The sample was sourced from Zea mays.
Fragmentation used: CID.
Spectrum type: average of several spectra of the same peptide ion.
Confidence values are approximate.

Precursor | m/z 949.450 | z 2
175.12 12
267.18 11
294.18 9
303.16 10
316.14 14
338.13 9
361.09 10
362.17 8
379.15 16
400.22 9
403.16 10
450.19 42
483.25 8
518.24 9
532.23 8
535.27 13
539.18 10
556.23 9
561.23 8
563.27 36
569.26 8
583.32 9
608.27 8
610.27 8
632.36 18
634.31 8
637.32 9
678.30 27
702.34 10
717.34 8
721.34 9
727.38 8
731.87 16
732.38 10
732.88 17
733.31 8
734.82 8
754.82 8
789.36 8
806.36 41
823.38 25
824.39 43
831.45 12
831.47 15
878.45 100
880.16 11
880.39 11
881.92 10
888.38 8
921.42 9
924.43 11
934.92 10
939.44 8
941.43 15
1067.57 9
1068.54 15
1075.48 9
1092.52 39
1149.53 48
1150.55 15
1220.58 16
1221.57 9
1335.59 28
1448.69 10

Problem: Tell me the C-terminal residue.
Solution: R, arginine.

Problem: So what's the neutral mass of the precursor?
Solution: In daltons, 1896.885, from (m/z − 1.00728) × 2.

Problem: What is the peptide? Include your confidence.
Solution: YSQAIDAGPATADLYADR
Confidence in the match: 0.99
Competing matches: none found

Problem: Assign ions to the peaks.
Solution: 175.12 y1, 637.32 y5, 823.38 y7, 924.43 y8, 1092.52 y10, 1149.53 y11, 1220.58 y12, 1335.59 y13, 1448.69 y14, 824.39 y16++, 379.15 b3, 450.19 b4, 563.27 b5, 678.30 b6, 806.36 b8, 1075.48 b11, 535.27 a5, 400.22 internal SQAI, 1150.55 y11 iso1, 1221.57 y12 iso1

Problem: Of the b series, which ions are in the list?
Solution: b3, b4, b5, b6, b8 and b11.

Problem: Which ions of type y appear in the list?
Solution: y1, y5, y7, y8, y10, y11, y12, y13, y14 and y16.